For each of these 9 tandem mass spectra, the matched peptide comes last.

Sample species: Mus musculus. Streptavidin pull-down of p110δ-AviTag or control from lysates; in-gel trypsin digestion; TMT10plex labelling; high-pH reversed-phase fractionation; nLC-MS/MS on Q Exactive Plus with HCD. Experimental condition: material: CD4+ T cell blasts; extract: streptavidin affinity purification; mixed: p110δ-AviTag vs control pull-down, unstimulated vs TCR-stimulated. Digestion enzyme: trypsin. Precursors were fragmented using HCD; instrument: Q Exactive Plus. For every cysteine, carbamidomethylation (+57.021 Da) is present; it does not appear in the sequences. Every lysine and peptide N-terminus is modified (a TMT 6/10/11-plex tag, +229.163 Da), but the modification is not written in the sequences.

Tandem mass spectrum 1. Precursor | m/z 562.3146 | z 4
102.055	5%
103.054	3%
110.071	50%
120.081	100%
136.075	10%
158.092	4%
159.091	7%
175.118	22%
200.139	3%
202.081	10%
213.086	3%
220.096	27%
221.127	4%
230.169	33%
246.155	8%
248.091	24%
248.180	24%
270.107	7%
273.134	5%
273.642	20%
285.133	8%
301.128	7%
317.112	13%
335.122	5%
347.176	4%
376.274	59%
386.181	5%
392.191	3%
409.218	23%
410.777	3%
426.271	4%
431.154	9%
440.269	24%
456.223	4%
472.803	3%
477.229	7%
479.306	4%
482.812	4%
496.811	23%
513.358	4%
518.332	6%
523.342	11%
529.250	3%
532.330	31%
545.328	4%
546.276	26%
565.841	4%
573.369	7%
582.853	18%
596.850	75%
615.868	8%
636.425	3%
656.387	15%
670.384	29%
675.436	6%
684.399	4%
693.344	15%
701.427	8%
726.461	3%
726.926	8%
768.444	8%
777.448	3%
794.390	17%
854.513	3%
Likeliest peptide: YKELAEFLTFHYAR
Conf.: confident
PTMs: only the fixed ones | Cleavages seen: 11 of 13 | Species: Mus musculus
Fragment ions: E immonium (102.055) | H immonium (110.071) | F immonium (120.081) | Y immonium (136.075) | y1-NH3 (158.092) | y1 (175.118) | cleaved tag (230.169) | y2 (246.155) | internal HY-CO (273.134) | y4²⁺ (273.642) | internal FH (285.133) | internal HY (301.128) | y5²⁺ (347.176) | internal TFH (386.181) | y3-NH3 (392.191) | y3 (409.218) | b3²⁺ (440.269) | b4²⁺ (496.811) | y4-NH3 (529.250) | b5²⁺ (532.330) | y4 (546.276) | b6²⁺ (596.850) | b7²⁺ (670.384) | y5 (693.344) | b8²⁺ (726.926) | b9-H2O²⁺ (768.444) | b9²⁺ (777.448) | y6 (794.390)

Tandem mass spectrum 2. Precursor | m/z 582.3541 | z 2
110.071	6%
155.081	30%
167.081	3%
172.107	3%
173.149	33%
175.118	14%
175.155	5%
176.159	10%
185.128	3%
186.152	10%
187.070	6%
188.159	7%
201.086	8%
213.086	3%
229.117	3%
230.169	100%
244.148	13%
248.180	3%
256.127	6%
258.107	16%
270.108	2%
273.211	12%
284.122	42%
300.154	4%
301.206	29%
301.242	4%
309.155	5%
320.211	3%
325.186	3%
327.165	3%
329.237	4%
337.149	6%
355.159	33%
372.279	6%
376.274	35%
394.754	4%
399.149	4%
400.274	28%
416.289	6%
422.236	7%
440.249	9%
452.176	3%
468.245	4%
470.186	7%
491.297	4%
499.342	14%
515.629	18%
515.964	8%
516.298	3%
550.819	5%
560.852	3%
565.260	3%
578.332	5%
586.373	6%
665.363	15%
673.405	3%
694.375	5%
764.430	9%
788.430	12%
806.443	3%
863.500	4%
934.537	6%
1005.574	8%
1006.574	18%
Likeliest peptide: AVVSSDK
Conf.: confident
PTMs: only the fixed ones | Cleavages seen: 6 of 6 | Species: Mus musculus
Fragment ions: cleaved tag (230.169) | a1 (273.211) | b1 (301.206) | a2 (372.279) | y1 (376.274) | b2 (400.274) | y2 (491.297) | b3 (499.342) | y3 (578.332) | b4 (586.373) | y4 (665.363) | b5 (673.405) | y5 (764.430) | b6 (788.430) | y6 (863.500)

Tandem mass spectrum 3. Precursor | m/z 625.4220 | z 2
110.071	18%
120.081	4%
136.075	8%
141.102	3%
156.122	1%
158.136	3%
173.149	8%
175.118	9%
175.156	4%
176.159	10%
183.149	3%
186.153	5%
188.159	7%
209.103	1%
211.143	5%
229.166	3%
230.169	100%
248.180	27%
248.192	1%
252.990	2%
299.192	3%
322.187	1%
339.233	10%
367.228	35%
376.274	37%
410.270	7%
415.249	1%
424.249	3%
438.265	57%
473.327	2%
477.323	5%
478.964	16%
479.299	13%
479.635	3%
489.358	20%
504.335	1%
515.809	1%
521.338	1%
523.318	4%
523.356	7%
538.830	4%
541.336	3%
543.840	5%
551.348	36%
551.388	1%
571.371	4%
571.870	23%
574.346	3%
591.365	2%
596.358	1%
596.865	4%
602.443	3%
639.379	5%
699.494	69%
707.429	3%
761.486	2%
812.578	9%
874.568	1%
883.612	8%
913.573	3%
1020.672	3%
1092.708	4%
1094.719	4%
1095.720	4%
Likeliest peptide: HAIPIIK
Conf.: confident
PTMs: only the fixed ones | Cleavages seen: 6 of 6
Fragment ions: H immonium (110.071) | internal IP-CO (183.149) | internal IP (211.143) | cleaved tag (230.169) | a1 (339.233) | b1 (367.228) | y1 (376.274) | a2 (410.270) | b2 (438.265) | y2 (489.358) | a3 (523.356) | b3 (551.348) | y3 (602.443) | y4 (699.494) | b5 (761.486) | y5 (812.578) | b6 (874.568) | y6 (883.612)

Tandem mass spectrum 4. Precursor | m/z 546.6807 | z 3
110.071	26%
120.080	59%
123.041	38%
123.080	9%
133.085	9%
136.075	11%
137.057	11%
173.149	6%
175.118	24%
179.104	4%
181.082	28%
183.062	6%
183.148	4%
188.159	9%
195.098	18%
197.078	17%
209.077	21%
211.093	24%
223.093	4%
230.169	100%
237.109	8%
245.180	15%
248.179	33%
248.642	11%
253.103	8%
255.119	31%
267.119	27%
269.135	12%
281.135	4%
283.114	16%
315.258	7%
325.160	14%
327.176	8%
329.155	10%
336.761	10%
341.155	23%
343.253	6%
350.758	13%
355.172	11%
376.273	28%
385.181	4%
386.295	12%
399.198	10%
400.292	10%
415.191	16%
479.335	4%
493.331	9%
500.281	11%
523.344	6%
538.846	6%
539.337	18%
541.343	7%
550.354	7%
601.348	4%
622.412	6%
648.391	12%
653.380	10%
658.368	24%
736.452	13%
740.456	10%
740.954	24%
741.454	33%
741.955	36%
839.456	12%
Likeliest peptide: IKVWNYK
Conf.: fairly confident
PTMs: only the fixed ones | Cleavages seen: 6 of 6 | Species: Mus musculus
Fragment ions: Y immonium (136.075) | cleaved tag (230.169) | a1 (315.258) | b1 (343.253) | b2²⁺ (350.758) | y1 (376.273) | b3²⁺ (400.292) | b4²⁺ (493.331) | y2 (539.337) | b5-H2O²⁺ (541.343) | b5²⁺ (550.354) | y6²⁺ (648.391) | y3 (653.380) | y4 (839.456)

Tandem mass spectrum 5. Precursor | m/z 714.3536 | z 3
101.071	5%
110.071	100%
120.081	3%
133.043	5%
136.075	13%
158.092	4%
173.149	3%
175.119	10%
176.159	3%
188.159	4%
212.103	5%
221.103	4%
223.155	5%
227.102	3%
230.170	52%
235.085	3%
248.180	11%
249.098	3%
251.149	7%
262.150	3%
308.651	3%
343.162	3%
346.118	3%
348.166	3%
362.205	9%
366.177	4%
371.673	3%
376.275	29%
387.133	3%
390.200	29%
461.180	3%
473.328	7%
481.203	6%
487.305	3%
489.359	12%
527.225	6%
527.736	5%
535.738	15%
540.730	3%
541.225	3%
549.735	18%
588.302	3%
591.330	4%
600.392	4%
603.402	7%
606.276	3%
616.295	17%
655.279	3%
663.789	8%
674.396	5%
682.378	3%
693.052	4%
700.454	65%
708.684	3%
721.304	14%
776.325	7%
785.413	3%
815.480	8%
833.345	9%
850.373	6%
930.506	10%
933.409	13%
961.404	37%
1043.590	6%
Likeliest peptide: CPECGQHLDDPNLK
Conf.: confident
PTMs: only the fixed ones | Cleavages seen: 12 of 13 | Species: Mus musculus
Fragment ions: Q immonium (101.071) | H immonium (110.071) | C(cam) immonium (133.043) | internal PN (212.103) | internal HL-CO (223.155) | internal PE (227.102) | cleaved tag (230.170) | internal HL (251.149) | internal CGQ (346.118) | a1 (362.205) | internal HLD (366.177) | y1 (376.275) | internal PEC (387.133) | b1 (390.200) | internal HLDD (481.203) | y2 (489.359) | b7-H2O²⁺ (540.730) | b7-NH3²⁺ (541.225) | b7²⁺ (549.735) | a3 (588.302) | y3 (603.402) | b8²⁺ (606.276) | b3 (616.295) | b9-NH3²⁺ (655.279) | b9²⁺ (663.789) | y4 (700.454) | precursor-NH3³⁺ (708.684) | b10²⁺ (721.304) | b4 (776.325) | y5 (815.480) | b5 (833.345) | y6 (930.506) | a6 (933.409) | b6 (961.404) | y7 (1043.590)

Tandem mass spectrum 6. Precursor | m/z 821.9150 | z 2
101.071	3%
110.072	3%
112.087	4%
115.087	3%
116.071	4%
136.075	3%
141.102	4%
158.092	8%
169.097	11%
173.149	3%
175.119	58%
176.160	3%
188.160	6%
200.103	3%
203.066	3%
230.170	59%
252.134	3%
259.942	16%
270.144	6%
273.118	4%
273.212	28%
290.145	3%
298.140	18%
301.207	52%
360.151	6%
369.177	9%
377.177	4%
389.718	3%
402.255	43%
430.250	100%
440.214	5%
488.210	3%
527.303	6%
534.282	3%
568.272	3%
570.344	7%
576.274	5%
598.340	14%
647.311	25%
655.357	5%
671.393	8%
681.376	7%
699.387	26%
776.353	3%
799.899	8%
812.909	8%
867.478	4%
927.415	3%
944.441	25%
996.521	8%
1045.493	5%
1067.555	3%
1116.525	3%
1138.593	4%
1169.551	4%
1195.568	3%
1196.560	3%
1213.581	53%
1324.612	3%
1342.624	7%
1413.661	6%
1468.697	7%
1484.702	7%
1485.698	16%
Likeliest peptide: AEPATPAEAAQSDR
Conf.: confident
PTMs: only the fixed ones | Cleavages seen: 12 of 13 | Species: Mus musculus
Fragment ions: Q immonium (101.071) | R-NH3 immonium (112.087) | internal PA-CO (141.102) | y1-NH3 (158.092) | internal PA (169.097) | y1 (175.119) | internal AQ (200.103) | internal SD (203.066) | cleaved tag (230.170) | internal PAT-H2O (252.134) | internal PAT (270.144) | y2-NH3 (273.118) | a1 (273.212) | y2 (290.145) | internal EPA (298.140) | b1 (301.207) | y3-NH3 (360.151) | internal PAEA (369.177) | y3 (377.177) | a2 (402.255) | b2 (430.250) | internal PAEAA (440.214) | y4-NH3 (488.210) | b3 (527.303) | internal PAEAAQ (568.272) | a4 (570.344) | y5 (576.274) | b4 (598.340) | y6 (647.311) | a5 (671.393) | b5-H2O (681.376) | b5 (699.387) | y7 (776.353) | precursor-H2O²⁺ (812.909) | b7 (867.478) | y9-NH3 (927.415) | y9 (944.441) | b8 (996.521) | y10 (1045.493) | b9 (1067.555) | y11 (1116.525) | b10 (1138.593) | y12-H2O (1195.568) | y12-NH3 (1196.560) | y12 (1213.581) | y13-H2O (1324.612) | y13 (1342.624)

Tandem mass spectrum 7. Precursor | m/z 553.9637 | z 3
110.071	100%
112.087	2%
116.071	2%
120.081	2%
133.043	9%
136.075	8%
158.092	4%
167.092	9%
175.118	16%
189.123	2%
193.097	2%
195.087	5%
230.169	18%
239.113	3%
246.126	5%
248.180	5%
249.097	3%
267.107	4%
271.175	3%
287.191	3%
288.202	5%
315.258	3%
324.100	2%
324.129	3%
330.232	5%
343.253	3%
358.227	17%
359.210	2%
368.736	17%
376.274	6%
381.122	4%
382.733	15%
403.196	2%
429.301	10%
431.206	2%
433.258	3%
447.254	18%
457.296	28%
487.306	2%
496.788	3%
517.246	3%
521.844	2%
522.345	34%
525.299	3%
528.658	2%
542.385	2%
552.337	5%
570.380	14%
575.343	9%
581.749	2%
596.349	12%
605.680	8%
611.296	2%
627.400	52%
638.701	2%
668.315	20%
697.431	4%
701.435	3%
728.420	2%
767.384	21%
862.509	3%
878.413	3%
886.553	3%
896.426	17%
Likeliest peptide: GAVLGHEVGYCIR
Conf.: confident
PTMs: only the fixed ones | Cleavages seen: 11 of 12 | Species: Mus musculus
Fragment ions: H immonium (110.071) | R-NH3 immonium (112.087) | C(cam) immonium (133.043) | Y immonium (136.075) | y1-NH3 (158.092) | internal GH-CO (167.092) | y1 (175.118) | internal GH (195.087) | cleaved tag (230.169) | internal HE-CO (239.113) | internal HE-H2O (249.097) | internal HE (267.107) | y2-NH3 (271.175) | b1 (287.191) | y2 (288.202) | internal YC (324.100) | internal GHE (324.129) | a2 (330.232) | b2 (358.227) | internal GYC (381.122) | b6²⁺ (382.733) | a3 (429.301) | y3-NH3 (431.206) | b7²⁺ (447.254) | b3 (457.296) | b8²⁺ (496.788) | y8²⁺ (517.246) | b9²⁺ (525.299) | a4 (542.385) | b4 (570.380) | y4 (611.296) | b5 (627.400) | y5 (668.315) | y6 (767.384) | y7-H2O (878.413) | y7 (896.426)

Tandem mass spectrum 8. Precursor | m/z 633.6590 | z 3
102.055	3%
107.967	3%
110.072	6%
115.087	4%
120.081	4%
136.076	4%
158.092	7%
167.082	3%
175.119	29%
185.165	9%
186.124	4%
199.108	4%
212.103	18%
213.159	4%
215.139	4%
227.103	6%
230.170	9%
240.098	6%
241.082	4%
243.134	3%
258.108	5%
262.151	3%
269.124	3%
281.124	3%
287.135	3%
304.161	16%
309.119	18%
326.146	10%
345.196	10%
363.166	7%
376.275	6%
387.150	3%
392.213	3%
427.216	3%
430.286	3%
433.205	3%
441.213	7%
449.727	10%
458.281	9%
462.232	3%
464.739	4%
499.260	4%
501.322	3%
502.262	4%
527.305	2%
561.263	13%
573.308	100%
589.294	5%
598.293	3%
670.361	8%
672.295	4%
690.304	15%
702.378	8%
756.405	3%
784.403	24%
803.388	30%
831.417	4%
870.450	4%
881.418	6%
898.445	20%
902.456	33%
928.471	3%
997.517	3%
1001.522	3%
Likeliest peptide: DLDPNNVVIEQEER
Conf.: confident
PTMs: only the fixed ones | Cleavages seen: 13 of 13 | Species: Mus musculus
Fragment ions: E immonium (102.055) | y1-NH3 (158.092) | y1 (175.119) | internal VI-CO (185.165) | internal PN (212.103) | internal VI (213.159) | internal IE-CO (215.139) | cleaved tag (230.170) | internal EQ-H2O (240.098) | internal IE (243.134) | internal EQ (258.108) | y2-NH3 (287.135) | y2 (304.161) | internal PNN (326.146) | b1 (345.196) | internal EQE (387.150) | a2 (430.286) | y3 (433.205) | b2 (458.281) | y4 (561.263) | b3 (573.308) | b4 (670.361) | y5-H2O (672.295) | y5 (690.304) | a5 (756.405) | b5 (784.403) | y6 (803.388) | a6 (870.450) | b6-NH3 (881.418) | b6 (898.445) | y7 (902.456) | b7 (997.517) | y8 (1001.522)

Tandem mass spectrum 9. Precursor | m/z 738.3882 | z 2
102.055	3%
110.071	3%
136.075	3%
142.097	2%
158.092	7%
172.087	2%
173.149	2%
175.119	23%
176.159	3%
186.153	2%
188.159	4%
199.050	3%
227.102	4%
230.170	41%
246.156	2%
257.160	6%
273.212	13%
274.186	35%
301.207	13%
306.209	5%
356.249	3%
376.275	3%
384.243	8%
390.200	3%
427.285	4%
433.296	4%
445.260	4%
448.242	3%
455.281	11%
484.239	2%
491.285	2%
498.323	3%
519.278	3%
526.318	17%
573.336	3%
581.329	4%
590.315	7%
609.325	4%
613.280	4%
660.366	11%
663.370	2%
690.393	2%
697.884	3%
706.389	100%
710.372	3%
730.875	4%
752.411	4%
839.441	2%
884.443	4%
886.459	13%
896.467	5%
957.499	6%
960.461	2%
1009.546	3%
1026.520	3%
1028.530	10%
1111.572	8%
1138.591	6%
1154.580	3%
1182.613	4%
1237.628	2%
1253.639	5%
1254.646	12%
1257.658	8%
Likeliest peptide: AM[Oxidation]AAPESGLEVR
Conf.: confident
PTMs: oxidation on M2 | Cleavages seen: 9 of 11 | Species: Mus musculus
Fragment ions: E immonium (102.055) | y1-NH3 (158.092) | y1 (175.119) | cleaved tag (230.170) | y2-NH3 (257.160) | a1 (273.212) | y2 (274.186) | b1 (301.207) | b2-CH4SO (384.243) | b2 (448.242) | b3-CH4SO (455.281) | internal PESGL (484.239) | a3 (491.285) | b3 (519.278) | b4-CH4SO (526.318) | y5 (573.336) | b4 (590.315) | internal PESGLE (613.280) | y6 (660.366) | precursor-CH4SO²⁺ (706.389) | b6-CH4SO (752.411) | b7-CH4SO (839.441) | y8 (886.459) | b8-CH4SO (896.467) | y9 (957.499) | b8 (960.461) | b9-CH4SO (1009.546) | y10 (1028.530) | y11-CH4SO (1111.572) | b10-CH4SO (1138.591)